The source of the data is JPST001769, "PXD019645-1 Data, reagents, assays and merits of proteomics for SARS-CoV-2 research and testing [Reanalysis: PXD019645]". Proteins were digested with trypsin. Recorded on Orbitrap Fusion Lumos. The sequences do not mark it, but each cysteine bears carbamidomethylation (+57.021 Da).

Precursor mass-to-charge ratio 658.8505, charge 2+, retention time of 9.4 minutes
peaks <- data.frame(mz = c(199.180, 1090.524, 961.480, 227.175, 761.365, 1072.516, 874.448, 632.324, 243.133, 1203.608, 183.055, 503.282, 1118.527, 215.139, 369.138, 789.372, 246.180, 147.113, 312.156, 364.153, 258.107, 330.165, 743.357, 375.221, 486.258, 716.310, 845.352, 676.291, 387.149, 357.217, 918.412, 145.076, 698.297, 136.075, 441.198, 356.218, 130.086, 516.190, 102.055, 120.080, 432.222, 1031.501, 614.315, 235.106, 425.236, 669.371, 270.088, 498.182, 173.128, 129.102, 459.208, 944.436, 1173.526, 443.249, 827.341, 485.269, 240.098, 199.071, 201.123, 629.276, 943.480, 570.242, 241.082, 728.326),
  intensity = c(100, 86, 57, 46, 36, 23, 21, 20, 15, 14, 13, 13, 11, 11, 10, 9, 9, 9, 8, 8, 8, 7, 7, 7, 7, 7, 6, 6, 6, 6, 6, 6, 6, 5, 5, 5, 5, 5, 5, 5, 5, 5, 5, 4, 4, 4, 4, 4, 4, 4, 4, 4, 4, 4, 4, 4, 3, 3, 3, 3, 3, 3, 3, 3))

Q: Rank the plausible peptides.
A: LLESLEEQEVK - high, 99%

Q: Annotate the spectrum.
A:
m/z 199.18: a2
m/z 1090.52: y9
m/z 961.48: y8
m/z 227.18: b2
m/z 761.37: y6
m/z 1072.52: y9-H2O
m/z 874.45: y7
m/z 632.32: y5
m/z 243.13: internal LE
m/z 1203.61: y10
m/z 503.28: y4
m/z 215.14: internal LE-CO
m/z 369.14: internal EEQ-H2O
m/z 246.18: y2
m/z 147.11: y1
m/z 312.16: internal LES-H2O
m/z 258.11: internal EQ
m/z 330.17: internal LES
m/z 743.36: y6-H2O
m/z 375.22: y3
m/z 486.26: y4-NH3
m/z 387.15: internal EEQ
m/z 356.22: b3
m/z 130.09: y1-NH3
m/z 516.19: internal EEQE
m/z 102.06: E immonium
m/z 614.32: y5-H2O
m/z 425.24: b4-H2O
m/z 173.13: internal SL-CO
m/z 129.10: y1-H2O
m/z 459.21: internal ESLE
m/z 443.25: b4
m/z 485.27: y4-H2O
m/z 240.10: internal EQ-H2O
m/z 201.12: internal SL